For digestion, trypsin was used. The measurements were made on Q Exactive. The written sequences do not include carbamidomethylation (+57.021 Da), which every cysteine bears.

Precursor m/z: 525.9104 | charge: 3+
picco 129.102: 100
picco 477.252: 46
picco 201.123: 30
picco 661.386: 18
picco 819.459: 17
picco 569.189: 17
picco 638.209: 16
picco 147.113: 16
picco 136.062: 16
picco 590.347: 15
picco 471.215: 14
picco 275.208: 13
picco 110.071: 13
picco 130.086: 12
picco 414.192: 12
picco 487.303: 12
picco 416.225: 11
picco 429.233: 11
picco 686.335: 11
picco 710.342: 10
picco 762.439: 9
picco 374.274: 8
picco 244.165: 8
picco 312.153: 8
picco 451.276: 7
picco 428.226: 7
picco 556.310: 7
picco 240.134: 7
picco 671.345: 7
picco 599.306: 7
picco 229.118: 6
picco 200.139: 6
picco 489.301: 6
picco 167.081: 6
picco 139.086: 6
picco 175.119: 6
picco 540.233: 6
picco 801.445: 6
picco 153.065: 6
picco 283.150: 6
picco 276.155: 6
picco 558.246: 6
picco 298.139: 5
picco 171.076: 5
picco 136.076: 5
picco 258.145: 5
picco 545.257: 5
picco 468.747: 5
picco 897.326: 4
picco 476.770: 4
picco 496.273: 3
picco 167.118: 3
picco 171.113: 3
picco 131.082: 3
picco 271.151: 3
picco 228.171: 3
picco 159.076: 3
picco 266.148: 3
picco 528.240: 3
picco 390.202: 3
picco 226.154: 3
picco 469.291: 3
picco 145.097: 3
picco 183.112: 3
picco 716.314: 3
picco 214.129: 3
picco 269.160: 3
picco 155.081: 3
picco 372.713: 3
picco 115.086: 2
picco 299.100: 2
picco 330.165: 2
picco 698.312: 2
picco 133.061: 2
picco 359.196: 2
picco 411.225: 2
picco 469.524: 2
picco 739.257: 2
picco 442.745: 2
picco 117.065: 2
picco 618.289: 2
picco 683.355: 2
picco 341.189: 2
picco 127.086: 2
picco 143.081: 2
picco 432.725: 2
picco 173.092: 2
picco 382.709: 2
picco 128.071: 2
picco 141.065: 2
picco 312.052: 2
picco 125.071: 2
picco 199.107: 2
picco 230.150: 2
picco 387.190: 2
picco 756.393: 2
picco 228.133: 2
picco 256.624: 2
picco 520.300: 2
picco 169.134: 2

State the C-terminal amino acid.
The residue is lysine (K).

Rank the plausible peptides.
1) RGS(ph)MGSTGTATDVKK (99%)

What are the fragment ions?
147.113 = y1, 275.208 = y2, 374.274 = y3, 489.301 = y4, 590.347 = y5, 661.386 = y6, 762.439 = y7, 819.459 = y8, 214.129 = b2, 569.189 = b5, 129.102 = y1-H2O, 130.086 = y1-NH3, 372.713 = y7-H2O++, 801.445 = y8-H2O, 283.150 = b3-H3PO4, 414.192 = b4-H3PO4, 471.215 = b5-H3PO4, 558.246 = b6-H3PO4, 638.209 = b6-H2O, 739.257 = b7-H2O, 716.314 = b8-H3PO4, 897.326 = b9-H2O

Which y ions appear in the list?
y1, y2, y3, y4, y5, y6, y7 and y8.

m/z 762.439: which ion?
The peak at m/z 762.439 belongs to y7, i.e. the last 7 residues (TATDVKK), charge 1+.

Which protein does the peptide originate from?
BAR/IMD domain-containing adapter protein 2-like 2 (BAIAP2L2, F7HN25, Macaca mulatta), residues 476 to 490.